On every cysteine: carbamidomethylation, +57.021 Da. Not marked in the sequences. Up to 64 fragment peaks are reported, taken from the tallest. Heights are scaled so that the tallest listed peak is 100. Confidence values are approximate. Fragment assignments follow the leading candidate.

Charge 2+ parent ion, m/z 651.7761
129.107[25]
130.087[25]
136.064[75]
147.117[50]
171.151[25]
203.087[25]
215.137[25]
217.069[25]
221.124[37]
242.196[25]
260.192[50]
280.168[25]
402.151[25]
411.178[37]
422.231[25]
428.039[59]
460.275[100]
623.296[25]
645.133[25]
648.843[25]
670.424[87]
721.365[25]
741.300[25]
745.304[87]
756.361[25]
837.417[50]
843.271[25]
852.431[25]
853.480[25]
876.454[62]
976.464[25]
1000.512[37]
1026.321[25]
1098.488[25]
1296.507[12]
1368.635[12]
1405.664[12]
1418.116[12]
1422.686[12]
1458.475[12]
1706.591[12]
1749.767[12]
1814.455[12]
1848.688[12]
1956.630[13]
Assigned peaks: 260.192 is y2 +LK, 460.275 is y4 +AE, 670.424 is y6 +PI, 837.417 is y7 +S(ph), 1098.488 is y9 +M(ox)N, 843.271 is b7, 130.087 is y1-17, 853.480 is y8-98, 1000.512 is y9-98, 745.304 is b7-98, 1026.321 is b9-17
Candidates, best first:
* GM(ox)M(ox)NS(ph)PIAELK | 0.99
PTMs: oxidation on M2, oxidation on M3 and phosphorylation on S5
Calculated mass: 1301.5397 Da
Mass error: -1.6 ppm
Neutral mass: 1301.538 Da
Order not fixed by the main ion series: G1-M2, M3-N4, P6-I7, A8-E9, L10-K11

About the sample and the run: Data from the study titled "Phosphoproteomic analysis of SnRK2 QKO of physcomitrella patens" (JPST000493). Sample details: organism: Physcomitrella patens. Enzyme used for proteolysis: trypsin. Instrument used: TripleTOF 5600.